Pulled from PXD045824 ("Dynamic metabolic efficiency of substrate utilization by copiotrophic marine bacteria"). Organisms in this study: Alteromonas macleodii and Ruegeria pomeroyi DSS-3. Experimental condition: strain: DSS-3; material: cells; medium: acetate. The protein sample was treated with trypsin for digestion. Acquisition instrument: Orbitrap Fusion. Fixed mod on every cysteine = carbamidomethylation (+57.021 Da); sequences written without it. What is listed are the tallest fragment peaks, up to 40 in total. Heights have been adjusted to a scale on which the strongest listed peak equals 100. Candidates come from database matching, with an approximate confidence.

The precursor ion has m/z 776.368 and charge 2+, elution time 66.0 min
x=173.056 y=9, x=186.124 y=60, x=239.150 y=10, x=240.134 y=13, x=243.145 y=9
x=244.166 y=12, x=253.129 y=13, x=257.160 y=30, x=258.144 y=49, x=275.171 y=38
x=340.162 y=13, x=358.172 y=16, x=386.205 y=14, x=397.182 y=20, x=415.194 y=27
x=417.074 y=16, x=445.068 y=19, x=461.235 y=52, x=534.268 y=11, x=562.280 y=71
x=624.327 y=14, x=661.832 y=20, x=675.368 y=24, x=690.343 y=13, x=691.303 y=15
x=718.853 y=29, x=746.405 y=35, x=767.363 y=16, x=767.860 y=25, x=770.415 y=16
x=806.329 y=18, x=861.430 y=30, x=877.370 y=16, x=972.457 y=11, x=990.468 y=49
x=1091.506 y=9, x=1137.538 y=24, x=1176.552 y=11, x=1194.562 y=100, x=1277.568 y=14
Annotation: 275.171 (y2 +QK) | 461.235 (y4 +GE) | 562.280 (y5 +T) | 675.368 (y6 +L) | 746.405 (y7 +A) | 861.430 (y8 +D) | 1137.538 (y10 +FE) | 1194.562 (y11 +G) | 661.832 (y12++ +K) | 690.343 (y13++ +G) | 718.853 (y14++ +G) | 173.056 (b2 +DG) | 358.172 (b4 +GK) | 415.194 (b5 +G) | 691.303 (b7 +FE) | 806.329 (b8 +D) | 877.370 (b9 +A) | 1091.506 (b11 +LT) | 1277.568 (b13 +GE) | 257.160 (y2-H2O) | 258.144 (y2-NH3) | 386.205 (y3-H2O) | 1176.552 (y11-H2O) | 340.162 (b4-H2O) | 397.182 (b5-H2O) | 767.363 (parent-H2O++) | 767.860 (parent-NH3++) | 186.124 (internal-GK) | 243.145 (internal-GGK)
Best candidate: DGGKGFEDALTGEQK, 99%
Matched intensity: 81%
Cleavages seen: 11 of 14
Order not shown by the fragments: F6-E7, G12-E13, Q14-K15